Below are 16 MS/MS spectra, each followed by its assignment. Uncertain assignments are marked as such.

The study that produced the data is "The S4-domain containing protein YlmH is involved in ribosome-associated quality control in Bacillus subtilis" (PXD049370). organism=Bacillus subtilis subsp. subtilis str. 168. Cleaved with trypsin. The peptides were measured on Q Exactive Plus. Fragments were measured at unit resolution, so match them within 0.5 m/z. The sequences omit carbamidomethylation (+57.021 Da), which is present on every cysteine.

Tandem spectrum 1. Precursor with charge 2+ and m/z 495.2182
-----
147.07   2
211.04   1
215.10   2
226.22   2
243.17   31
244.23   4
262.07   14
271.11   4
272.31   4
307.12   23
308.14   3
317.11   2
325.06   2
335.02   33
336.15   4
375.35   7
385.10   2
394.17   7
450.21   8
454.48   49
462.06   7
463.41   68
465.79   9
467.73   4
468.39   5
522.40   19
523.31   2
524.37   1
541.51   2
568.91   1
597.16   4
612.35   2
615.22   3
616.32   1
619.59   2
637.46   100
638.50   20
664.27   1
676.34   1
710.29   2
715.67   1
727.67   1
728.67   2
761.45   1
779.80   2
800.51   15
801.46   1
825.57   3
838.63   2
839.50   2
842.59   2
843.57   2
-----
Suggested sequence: (+42.01)-M(+15.99)YDFLDK
How sure: 0.70
Close rivals: none close
Precursor neutral mass: 988.422 Da
Peak annotations: 375.35 -> y3, 522.40 -> y4, 637.46 -> y5, 800.51 -> y6, 468.39 -> b3, 615.22 -> b4, 335.02 -> b2-H2O, 450.21 -> b3-H2O, 597.16 -> b4-H2O, 825.57 -> b6-H2O, 262.07 -> y2 or y4 2+, 523.31 -> y4 13C, 616.32 -> b4 13C, 638.50 -> y5 13C, 801.46 -> y6 13C

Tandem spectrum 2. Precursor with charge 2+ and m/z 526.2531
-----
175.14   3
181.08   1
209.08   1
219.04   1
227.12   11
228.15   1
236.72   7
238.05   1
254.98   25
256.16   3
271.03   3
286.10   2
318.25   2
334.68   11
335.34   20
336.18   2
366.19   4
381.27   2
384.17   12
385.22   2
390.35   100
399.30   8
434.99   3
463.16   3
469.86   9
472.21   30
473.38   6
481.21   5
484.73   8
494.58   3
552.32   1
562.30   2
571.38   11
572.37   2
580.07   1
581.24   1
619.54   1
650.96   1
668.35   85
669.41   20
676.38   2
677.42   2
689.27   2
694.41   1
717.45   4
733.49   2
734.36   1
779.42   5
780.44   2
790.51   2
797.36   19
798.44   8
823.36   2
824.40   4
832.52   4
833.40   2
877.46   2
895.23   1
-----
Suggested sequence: (+26.02)-LDEPVHCR
How sure: 0.75
Close rivals: none close
Precursor neutral mass: 1050.492 Da
Peak annotations: 175.14 -> y1, 472.21 -> y3, 571.38 -> y4, 668.35 -> y5, 334.68 -> y5 2+, 797.36 -> y6, 399.30 -> y6 2+, 254.98 -> b2, 384.17 -> b3, 481.21 -> b4, 717.45 -> b6, 779.42 -> y6-H2O, 390.35 -> y6-H2O 2+, 366.19 -> b3-H2O, 463.16 -> b4-H2O, 227.12 -> a2, 385.22 -> b3 13C, 473.38 -> y3 13C, 572.37 -> y4 13C, 669.41 -> y5 13C, 798.44 -> y6 13C

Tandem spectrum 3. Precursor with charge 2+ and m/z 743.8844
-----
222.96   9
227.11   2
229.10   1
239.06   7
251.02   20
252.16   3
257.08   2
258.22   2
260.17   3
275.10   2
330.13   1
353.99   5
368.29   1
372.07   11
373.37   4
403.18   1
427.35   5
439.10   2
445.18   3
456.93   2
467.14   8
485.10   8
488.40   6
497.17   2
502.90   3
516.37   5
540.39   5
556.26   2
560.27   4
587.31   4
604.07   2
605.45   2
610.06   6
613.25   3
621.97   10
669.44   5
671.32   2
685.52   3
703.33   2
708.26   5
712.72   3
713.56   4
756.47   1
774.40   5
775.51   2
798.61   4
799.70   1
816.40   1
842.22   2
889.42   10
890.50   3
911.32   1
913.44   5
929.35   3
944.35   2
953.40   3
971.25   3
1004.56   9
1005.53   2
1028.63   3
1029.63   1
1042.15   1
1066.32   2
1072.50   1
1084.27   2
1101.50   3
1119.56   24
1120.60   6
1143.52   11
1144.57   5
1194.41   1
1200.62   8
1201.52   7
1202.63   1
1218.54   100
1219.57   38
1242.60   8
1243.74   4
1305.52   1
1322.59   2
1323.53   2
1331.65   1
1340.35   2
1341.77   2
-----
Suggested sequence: (+42.01)-ILVDDDEELKQK
How sure: 0.85
Close rivals: none close
Molecular formula: C64H107N15O25
Precursor neutral mass: 1485.754 Da
Peak annotations: 275.10 -> y2, 516.37 -> y4, 774.40 -> y6, 889.42 -> y7, 445.18 -> y7 2+, 1004.56 -> y8, 502.90 -> y8 2+, 1119.56 -> y9, 560.27 -> y9 2+, 1218.54 -> y10, 971.25 -> b8, 257.08 -> y2-H2O, 1101.50 -> y9-H2O, 1200.62 -> y10-H2O, 251.02 -> b2-H2O, 953.40 -> b8-H2O, 775.51 -> y6 13C, 890.50 -> y7 13C, 1005.53 -> y8 13C, 1120.60 -> y9 13C, 1219.57 -> y10 13C

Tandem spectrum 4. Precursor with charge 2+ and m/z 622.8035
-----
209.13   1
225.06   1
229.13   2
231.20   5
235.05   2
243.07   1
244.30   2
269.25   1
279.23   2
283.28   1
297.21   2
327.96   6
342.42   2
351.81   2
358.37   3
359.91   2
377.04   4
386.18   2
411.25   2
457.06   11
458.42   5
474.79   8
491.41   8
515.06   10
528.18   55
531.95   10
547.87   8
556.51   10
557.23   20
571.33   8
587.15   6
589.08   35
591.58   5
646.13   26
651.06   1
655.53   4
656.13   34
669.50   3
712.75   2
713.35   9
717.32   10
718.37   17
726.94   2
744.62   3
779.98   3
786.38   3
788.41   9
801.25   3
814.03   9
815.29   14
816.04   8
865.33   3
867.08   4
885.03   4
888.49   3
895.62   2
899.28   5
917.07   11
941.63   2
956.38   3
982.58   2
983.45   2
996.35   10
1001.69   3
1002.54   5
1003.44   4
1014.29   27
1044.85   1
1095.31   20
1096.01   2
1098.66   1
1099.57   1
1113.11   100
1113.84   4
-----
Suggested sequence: (+27.99)-EAVEAAGGTAEVI
How sure: 0.90
Close rivals: none close
Molecular formula: C52H85N13O22
Precursor neutral mass: 1243.592 Da
Peak annotations: 231.20 -> y2, 531.95 -> y5, 589.08 -> y6, 646.13 -> y7, 717.32 -> y8, 788.41 -> y9, 917.07 -> y10, 327.96 -> b3, 457.06 -> b4, 528.18 -> b5, 656.13 -> b7, 713.35 -> b8, 814.03 -> b9, 1014.29 -> b11, 1113.11 -> b12, 899.28 -> y10-H2O, 996.35 -> b11-H2O, 1095.31 -> b12-H2O

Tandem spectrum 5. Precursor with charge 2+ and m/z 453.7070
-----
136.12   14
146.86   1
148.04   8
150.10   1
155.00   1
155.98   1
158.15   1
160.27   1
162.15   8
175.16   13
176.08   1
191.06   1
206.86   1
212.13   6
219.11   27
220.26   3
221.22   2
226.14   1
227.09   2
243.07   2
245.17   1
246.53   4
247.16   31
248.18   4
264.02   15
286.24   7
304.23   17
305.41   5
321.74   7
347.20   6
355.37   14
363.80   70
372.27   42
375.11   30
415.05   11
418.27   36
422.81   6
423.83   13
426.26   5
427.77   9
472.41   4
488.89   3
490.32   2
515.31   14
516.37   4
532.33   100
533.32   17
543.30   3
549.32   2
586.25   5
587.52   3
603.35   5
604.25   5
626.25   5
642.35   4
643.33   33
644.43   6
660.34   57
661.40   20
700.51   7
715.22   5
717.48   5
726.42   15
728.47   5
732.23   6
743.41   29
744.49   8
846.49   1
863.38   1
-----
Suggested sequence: (+26.02)-YGQNNER
How sure: 0.80
Close rivals: none close
Precursor neutral mass: 905.399 Da
Peak annotations: 175.16 -> y1, 304.23 -> y2, 418.27 -> y3, 532.33 -> y4, 660.34 -> y5, 717.48 -> y6, 247.16 -> b2, 375.11 -> b3, 603.35 -> b5, 732.23 -> b6, 286.24 -> y2-H2O, 515.31 -> y4-NH3, 642.35 -> y5-H2O, 643.33 -> y5-NH3, 586.25 -> b5-NH3, 715.22 -> b6-NH3, 162.15 -> a1, 219.11 -> a2, 347.20 -> a3, 136.12 -> Y immonium, 516.37 -> y4-NH3 13C, 533.32 -> y4 13C, 644.43 -> y5-NH3 13C, 661.40 -> y5 13C

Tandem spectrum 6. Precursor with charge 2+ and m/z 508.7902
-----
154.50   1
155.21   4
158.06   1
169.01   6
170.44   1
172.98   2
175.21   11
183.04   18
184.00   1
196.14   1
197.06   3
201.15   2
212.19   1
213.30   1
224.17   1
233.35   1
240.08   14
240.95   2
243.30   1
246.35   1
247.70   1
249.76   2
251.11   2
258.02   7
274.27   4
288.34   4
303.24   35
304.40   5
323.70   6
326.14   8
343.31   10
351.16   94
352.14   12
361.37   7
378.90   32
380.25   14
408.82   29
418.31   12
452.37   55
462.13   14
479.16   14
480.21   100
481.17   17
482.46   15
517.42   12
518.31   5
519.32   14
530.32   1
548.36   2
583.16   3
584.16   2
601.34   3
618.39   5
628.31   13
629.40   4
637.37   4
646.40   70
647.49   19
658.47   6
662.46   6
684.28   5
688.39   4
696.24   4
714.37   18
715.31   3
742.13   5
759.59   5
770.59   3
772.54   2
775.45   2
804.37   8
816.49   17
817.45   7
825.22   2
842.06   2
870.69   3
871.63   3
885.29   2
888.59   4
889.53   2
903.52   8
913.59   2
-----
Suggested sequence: LSGIEVN(+0.98)RK
How sure: 0.99
Close rivals: none close
Molecular formula: C43H77N13O15
Precursor neutral mass: 1015.566 Da
Peak annotations: 303.24 -> y2, 418.31 -> y3, 517.42 -> y4, 646.40 -> y5, 323.70 -> y5 2+, 759.59 -> y6, 380.25 -> y6 2+, 816.49 -> y7, 408.82 -> y7 2+, 903.52 -> y8, 452.37 -> y8 2+, 201.15 -> b2, 714.37 -> b7, 628.31 -> y5-H2O, 183.04 -> b2-H2O, 240.08 -> b3-H2O, 343.31 -> a4, 518.31 -> y4 13C, 647.49 -> y5 13C, 715.31 -> b7 13C, 817.45 -> y7 13C

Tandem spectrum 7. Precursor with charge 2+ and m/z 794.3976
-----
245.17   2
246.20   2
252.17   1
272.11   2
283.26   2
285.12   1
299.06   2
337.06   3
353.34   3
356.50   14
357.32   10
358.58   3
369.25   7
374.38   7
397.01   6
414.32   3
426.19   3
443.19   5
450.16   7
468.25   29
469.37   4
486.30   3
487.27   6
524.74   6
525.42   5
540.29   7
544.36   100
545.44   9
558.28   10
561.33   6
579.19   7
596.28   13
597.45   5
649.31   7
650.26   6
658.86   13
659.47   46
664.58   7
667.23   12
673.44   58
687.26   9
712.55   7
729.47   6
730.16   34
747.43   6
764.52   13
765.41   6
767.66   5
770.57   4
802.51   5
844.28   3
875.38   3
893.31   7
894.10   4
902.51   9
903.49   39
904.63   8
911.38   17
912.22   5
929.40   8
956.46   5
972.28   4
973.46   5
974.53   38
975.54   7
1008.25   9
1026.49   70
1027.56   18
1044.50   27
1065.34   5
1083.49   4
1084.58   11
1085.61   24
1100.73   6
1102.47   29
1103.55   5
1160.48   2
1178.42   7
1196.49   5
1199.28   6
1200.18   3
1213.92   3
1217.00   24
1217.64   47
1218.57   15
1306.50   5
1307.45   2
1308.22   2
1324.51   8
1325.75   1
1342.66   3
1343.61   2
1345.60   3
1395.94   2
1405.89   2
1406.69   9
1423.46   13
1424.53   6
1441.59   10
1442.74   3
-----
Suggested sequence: EIKDQADEN(+0.98)GIQVK
How sure: 0.99
Close rivals: none close
Molecular formula: C66H110N18O27
Precursor neutral mass: 1586.781 Da
Peak annotations: 246.20 -> y2, 374.38 -> y3, 487.27 -> y4, 544.36 -> y5, 659.47 -> y6, 903.49 -> y8, 974.53 -> y9, 1102.47 -> y10, 1217.64 -> y11, 673.44 -> y12 2+, 730.16 -> y13 2+, 486.30 -> b4, 929.40 -> b8, 1044.50 -> b9, 1342.66 -> b12, 1441.59 -> b13, 956.46 -> y9-H2O, 1085.61 -> y10-NH3, 353.34 -> b3-H2O, 468.25 -> b4-H2O, 596.28 -> b5-H2O, 911.38 -> b8-H2O, 1026.49 -> b9-H2O, 1083.49 -> b10-H2O, 1196.49 -> b11-H2O, 1084.58 -> y10-H2O or b10-NH3, 545.44 -> y5 13C, 904.63 -> y8 13C, 912.22 -> b8-H2O 13C, 975.54 -> y9 13C, 1027.56 -> b9-H2O 13C, 1103.55 -> y10 13C, 1218.57 -> y11 13C, 1343.61 -> b12 13C, 1442.74 -> b13 13C

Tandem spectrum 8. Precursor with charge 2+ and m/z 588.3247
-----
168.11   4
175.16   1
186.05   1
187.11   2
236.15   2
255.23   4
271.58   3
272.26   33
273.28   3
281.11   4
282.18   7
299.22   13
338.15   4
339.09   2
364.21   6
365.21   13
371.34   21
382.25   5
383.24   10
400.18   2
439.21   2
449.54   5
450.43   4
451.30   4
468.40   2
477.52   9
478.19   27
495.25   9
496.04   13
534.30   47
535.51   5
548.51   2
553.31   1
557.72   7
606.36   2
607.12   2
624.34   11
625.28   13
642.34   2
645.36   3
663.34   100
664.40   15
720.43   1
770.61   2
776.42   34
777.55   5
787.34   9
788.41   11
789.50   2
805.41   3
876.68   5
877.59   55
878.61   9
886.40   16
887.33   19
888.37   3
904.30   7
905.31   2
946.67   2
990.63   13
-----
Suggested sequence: QGITIQ(+0.98)YVPR
How sure: 0.99
Close rivals: none close
Molecular formula: C53H86N14O16
Precursor neutral mass: 1174.635 Da
Peak annotations: 175.16 -> y1, 272.26 -> y2, 371.34 -> y3, 534.30 -> y4, 663.34 -> y5, 776.42 -> y6, 877.59 -> y7, 439.21 -> y7 2+, 990.63 -> y8, 496.04 -> y8 2+, 299.22 -> b3, 642.34 -> b6, 805.41 -> b7, 255.23 -> y2-NH3, 645.36 -> y5-H2O, 168.11 -> b2-H2O, 281.11 -> b3-H2O, 282.18 -> b3-NH3, 382.25 -> b4-H2O, 383.24 -> b4-NH3, 495.25 -> b5-H2O, 624.34 -> b6-H2O, 625.28 -> b6-NH3, 788.41 -> b7-NH3, 664.40 -> y5 13C, 789.50 -> b7-NH3 13C, 878.61 -> y7 13C

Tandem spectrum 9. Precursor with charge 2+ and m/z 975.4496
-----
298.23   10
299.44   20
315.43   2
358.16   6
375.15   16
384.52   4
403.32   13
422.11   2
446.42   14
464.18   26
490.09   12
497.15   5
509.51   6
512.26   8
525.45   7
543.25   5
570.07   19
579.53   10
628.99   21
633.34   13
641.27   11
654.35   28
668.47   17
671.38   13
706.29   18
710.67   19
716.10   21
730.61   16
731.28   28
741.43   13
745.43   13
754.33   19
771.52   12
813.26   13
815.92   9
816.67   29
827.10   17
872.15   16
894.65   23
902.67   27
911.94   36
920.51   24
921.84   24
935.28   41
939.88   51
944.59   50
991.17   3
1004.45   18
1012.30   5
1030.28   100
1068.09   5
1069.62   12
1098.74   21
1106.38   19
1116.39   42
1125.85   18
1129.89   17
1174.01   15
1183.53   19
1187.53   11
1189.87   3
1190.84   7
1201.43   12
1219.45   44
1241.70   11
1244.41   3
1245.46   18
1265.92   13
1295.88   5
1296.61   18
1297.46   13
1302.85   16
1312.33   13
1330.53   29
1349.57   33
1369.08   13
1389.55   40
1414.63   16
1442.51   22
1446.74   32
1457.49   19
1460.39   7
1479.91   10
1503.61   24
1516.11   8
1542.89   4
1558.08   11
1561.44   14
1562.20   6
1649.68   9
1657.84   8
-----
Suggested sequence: SGETEDSTIADIAVATNAGQ
How sure: 0.98
Close rivals: none close
Molecular formula: C78H128N22O36
Precursor neutral mass: 1948.885 Da
Peak annotations: 490.09 -> y5, 731.28 -> y8, 1030.28 -> y11, 1244.41 -> y13, 1446.74 -> y15, 375.15 -> b4, 706.29 -> b7, 920.51 -> b9, 991.17 -> b10, 1106.38 -> b11, 1219.45 -> b12, 1389.55 -> b14, 1460.39 -> b15, 543.25 -> y6-H2O, 1012.30 -> y11-H2O, 1201.43 -> b12-H2O, 1442.51 -> b15-H2O, 1657.84 -> b17-H2O

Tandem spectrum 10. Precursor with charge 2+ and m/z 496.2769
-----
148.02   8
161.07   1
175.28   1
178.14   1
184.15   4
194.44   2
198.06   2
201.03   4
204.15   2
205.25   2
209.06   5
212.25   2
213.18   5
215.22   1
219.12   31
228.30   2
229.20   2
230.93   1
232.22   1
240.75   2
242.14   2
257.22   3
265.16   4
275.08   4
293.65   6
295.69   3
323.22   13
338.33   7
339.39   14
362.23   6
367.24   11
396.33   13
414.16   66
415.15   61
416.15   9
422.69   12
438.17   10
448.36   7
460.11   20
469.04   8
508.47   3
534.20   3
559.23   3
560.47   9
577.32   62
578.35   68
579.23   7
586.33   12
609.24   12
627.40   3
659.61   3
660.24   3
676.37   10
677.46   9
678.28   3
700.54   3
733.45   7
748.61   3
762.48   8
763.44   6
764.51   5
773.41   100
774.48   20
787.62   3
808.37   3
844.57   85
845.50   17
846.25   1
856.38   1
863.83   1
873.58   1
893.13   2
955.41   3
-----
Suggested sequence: KVSVYPVAQ(+0.98)
How sure: 0.99
Close rivals: none close
Molecular formula: C46H74N10O14
Precursor neutral mass: 990.539 Da
Peak annotations: 148.02 -> y1, 219.12 -> y2, 578.35 -> y5, 414.16 -> b4, 577.32 -> b5, 773.41 -> b7, 844.57 -> b8, 422.69 -> b8 2+, 201.03 -> y2-H2O, 660.24 -> y6-NH3, 396.33 -> b4-H2O, 559.23 -> b5-H2O, 579.23 -> y5 13C, 774.48 -> b7 13C, 845.50 -> b8 13C

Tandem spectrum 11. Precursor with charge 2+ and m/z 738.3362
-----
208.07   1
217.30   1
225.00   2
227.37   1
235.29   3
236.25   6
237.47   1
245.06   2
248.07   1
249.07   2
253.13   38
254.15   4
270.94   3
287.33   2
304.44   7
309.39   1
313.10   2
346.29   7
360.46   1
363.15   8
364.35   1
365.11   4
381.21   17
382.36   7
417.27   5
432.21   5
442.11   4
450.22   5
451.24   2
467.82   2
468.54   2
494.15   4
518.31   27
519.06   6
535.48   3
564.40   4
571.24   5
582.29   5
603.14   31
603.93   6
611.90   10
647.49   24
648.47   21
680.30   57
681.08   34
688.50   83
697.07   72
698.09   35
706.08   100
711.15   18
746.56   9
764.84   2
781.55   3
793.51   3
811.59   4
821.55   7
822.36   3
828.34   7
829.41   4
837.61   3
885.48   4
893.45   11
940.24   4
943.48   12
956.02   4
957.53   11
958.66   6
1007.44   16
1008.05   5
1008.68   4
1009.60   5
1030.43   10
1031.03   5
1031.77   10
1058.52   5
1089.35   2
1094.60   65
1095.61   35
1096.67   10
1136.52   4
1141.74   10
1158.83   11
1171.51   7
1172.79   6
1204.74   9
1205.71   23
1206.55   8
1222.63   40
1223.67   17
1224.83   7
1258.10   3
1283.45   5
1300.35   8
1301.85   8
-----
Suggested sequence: DHQSNM(+15.99)VETLER at M+1
How sure: 0.99
Close rivals: none close
Molecular formula: C58H95N19O24S
Precursor neutral mass: 1474.658 Da (M+1 peak)
Peak annotations: 417.27 -> y3, 518.31 -> y4, 647.49 -> y5, 746.56 -> y6, 893.45 -> y7, 1007.44 -> y8, 1094.60 -> y9, 1222.63 -> y10, 611.90 -> y10 2+, 680.30 -> y11 2+, 253.13 -> b2, 381.21 -> b3, 582.29 -> b5, 828.34 -> b7, 957.53 -> b8, 1058.52 -> b9, 1171.51 -> b10, 363.15 -> b3-H2O, 450.22 -> b4-H2O, 564.40 -> b5-H2O, 1030.43 -> a9, 829.41 -> b7 13C, 958.66 -> b8 13C, 1095.61 -> y9 13C, 1223.67 -> y10 13C

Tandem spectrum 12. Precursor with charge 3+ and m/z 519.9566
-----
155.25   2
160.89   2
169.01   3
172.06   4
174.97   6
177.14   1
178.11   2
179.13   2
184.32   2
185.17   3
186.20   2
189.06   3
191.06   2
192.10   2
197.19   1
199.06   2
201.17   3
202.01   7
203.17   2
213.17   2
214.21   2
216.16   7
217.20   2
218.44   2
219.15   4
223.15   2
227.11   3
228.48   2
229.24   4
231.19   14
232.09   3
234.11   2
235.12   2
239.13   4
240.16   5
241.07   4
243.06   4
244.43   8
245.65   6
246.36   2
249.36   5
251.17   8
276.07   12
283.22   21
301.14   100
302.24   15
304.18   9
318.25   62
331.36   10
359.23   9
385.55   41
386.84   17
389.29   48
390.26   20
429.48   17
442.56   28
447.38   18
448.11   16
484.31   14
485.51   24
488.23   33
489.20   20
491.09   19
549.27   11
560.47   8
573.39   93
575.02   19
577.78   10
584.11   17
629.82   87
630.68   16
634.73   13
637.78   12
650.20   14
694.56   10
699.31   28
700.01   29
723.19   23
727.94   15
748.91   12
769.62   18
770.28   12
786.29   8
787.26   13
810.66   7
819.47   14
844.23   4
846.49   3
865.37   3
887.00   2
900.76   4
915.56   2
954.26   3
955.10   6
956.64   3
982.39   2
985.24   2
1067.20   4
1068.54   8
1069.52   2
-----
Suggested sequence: ASVMM(+15.99)HLPALVLTR at M+3
How sure: 0.45
Close rivals: ASVM(+15.99)MHLPALVLTR at M+3, probability 0.40
Precursor neutral mass: 1556.848 Da (M+3 peak)
Peak annotations, assuming the first: 276.07 -> y2, 488.23 -> y4, 301.14 -> y5 2+, 769.62 -> y7, 385.55 -> y7 2+, 699.31 -> y12 2+, 786.29 -> b7, 442.56 -> b8 2+, 240.16 -> b3-H2O, 389.29 -> y3 or b4, 575.02 -> b11-H2O 2+ or y10-H2O 2+, 584.11 -> y10 2+ or b11 2+

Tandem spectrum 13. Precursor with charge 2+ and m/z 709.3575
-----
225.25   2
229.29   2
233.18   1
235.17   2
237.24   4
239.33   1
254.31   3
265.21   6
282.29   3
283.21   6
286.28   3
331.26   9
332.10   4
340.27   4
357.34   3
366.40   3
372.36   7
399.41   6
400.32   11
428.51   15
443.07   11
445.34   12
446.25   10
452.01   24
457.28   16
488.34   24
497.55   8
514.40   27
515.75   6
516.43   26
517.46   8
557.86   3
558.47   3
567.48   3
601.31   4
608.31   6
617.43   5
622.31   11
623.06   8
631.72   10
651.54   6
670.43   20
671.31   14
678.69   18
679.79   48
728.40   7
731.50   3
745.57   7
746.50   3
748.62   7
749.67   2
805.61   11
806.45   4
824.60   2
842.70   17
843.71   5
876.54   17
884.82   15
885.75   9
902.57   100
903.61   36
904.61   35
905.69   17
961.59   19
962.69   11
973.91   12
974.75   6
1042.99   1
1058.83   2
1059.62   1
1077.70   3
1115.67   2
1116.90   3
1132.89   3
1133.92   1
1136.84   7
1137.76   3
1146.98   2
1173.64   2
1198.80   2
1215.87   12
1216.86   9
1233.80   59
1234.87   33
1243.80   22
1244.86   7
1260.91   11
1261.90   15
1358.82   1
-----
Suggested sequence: (+27.99)-RPYAPGPHGPGQR
How sure: 0.90
Close rivals: none close
Molecular formula: C62H92N22O17
Precursor neutral mass: 1416.700 Da
Peak annotations: 457.28 -> y4, 514.40 -> y5, 651.54 -> y6, 748.62 -> y7, 805.61 -> y8, 902.57 -> y9, 452.01 -> y9 2+, 1233.80 -> y12, 617.43 -> y12 2+, 282.29 -> b2, 445.34 -> b3, 516.43 -> b4, 670.43 -> b6, 961.59 -> b9, 1115.67 -> b11, 1243.80 -> b12, 286.28 -> y2-NH3, 731.50 -> y7-NH3, 265.21 -> b2-NH3, 254.31 -> a2, 488.34 -> a4, 876.54 -> a8, 517.46 -> b4 13C, 749.67 -> y7 13C, 806.45 -> y8 13C, 903.61 -> y9 13C, 962.69 -> b9 13C, 1234.87 -> y12 13C, 1244.86 -> b12 13C

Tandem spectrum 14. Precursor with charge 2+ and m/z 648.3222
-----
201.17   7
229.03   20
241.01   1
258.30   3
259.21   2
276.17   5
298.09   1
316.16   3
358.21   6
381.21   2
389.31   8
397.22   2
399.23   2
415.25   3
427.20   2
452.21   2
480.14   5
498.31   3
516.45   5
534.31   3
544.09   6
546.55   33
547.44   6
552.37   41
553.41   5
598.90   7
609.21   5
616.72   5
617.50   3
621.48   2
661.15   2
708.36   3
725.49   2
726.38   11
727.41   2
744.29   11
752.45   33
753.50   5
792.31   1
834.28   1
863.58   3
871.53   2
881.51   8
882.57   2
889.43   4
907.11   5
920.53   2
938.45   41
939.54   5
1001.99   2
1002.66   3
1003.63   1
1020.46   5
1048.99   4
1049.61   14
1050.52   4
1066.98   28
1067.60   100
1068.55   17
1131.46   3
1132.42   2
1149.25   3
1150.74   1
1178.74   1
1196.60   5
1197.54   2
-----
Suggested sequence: VEEGQ(+0.98)TVYIEK
How sure: 0.99
Close rivals: none close
Molecular formula: C57H90N12O22
Precursor neutral mass: 1294.630 Da
Peak annotations: 276.17 -> y2, 389.31 -> y3, 552.37 -> y4, 752.45 -> y6, 881.51 -> y7, 938.45 -> y8, 1067.60 -> y9, 1196.60 -> y10, 598.90 -> y10 2+, 229.03 -> b2, 358.21 -> b3, 415.25 -> b4, 744.29 -> b7, 1020.46 -> b9, 863.58 -> y7-H2O, 920.53 -> y8-H2O, 1049.61 -> y9-H2O, 397.22 -> b4-H2O, 726.38 -> b7-H2O, 889.43 -> b8-H2O, 1131.46 -> b10-H2O, 201.17 -> a2, 553.41 -> y4 13C, 753.50 -> y6 13C, 882.57 -> y7 13C, 939.54 -> y8 13C, 1068.55 -> y9 13C, 1132.42 -> b10-H2O 13C, 1197.54 -> y10 13C

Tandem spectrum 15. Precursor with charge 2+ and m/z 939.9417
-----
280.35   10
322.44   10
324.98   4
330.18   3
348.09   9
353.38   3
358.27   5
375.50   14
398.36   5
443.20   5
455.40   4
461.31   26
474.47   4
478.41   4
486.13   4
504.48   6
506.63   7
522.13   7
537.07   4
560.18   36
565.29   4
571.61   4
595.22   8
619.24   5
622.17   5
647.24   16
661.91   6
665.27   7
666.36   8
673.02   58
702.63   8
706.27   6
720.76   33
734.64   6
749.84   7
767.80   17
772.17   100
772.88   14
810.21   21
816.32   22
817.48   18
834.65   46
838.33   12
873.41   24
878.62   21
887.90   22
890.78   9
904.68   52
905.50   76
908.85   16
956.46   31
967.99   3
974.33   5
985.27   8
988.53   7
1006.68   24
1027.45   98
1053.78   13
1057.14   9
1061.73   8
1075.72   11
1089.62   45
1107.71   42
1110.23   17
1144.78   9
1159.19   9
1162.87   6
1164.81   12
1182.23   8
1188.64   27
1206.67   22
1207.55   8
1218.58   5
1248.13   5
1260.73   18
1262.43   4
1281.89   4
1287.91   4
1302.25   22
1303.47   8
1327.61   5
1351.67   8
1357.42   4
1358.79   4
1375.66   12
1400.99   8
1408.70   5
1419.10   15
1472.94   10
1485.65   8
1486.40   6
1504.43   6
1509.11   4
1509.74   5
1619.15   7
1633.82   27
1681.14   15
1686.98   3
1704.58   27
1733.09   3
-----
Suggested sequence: (+27.99)-GM(+15.99)DIVIVTTANTDEEAR
How sure: 0.90
Close rivals: none close
Molecular formula: C76H127N21O32S
Precursor neutral mass: 1877.869 Da
Peak annotations: 375.50 -> y3, 504.48 -> y4, 619.24 -> y5, 720.76 -> y6, 834.65 -> y7, 905.50 -> y8, 1006.68 -> y9, 1107.71 -> y10, 1206.67 -> y11, 348.09 -> b3, 461.31 -> b4, 560.18 -> b5, 772.17 -> b7, 873.41 -> b8, 1260.73 -> b12, 1375.66 -> b13, 1633.82 -> b15, 358.27 -> y3-NH3, 988.53 -> y9-H2O, 1188.64 -> y11-H2O, 330.18 -> b3-H2O, 443.20 -> b4-H2O, 956.46 -> b9-H2O, 1358.79 -> b13-NH3, 1686.98 -> b16-H2O, 1207.55 -> y11 13C

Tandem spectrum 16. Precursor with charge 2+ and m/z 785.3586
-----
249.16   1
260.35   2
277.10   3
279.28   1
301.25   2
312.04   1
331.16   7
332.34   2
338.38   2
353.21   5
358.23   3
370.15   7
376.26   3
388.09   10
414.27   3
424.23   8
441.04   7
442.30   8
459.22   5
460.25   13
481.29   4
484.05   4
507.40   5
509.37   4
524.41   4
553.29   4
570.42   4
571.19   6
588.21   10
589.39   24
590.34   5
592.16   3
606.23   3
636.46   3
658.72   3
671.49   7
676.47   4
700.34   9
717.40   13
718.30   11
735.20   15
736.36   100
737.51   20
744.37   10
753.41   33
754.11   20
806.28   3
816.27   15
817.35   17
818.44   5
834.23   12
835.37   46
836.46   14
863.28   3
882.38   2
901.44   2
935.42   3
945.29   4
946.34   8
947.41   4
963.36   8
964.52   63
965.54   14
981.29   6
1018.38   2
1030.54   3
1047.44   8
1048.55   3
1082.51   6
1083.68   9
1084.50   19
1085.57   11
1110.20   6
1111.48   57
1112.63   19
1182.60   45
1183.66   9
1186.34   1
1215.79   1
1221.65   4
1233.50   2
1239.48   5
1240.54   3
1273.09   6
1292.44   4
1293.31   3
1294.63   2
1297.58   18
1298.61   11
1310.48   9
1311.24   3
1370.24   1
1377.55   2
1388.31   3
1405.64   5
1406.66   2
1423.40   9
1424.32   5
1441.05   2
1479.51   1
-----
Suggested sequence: TGNDAM(+15.99)EVFEQ(+0.98)ALK
How sure: 0.99
Close rivals: none close
Molecular formula: C66H104N16O26S
Precursor neutral mass: 1568.703 Da
Peak annotations: 331.16 -> y3, 460.25 -> y4, 589.39 -> y5, 736.36 -> y6, 835.37 -> y7, 964.52 -> y8, 1111.48 -> y9, 1182.60 -> y10, 1297.58 -> y11, 388.09 -> b4, 459.22 -> b5, 606.23 -> b6, 735.20 -> b7, 834.23 -> b8, 981.29 -> b9, 1239.48 -> b11, 1310.48 -> b12, 571.19 -> y5-H2O, 370.15 -> b4-H2O, 588.21 -> b6-H2O, 816.27 -> b8-H2O, 963.36 -> b9-H2O, 1292.44 -> b12-H2O, 1405.64 -> b13-H2O, 806.28 -> a8, 817.35 -> b8-NH3 or y7-H2O, 590.34 -> y5 13C, 737.51 -> y6 13C, 836.46 -> y7 13C, 965.54 -> y8 13C, 1112.63 -> y9 13C, 1183.66 -> y10 13C, 1240.54 -> b11 13C, 1293.31 -> b12-H2O 13C, 1298.61 -> y11 13C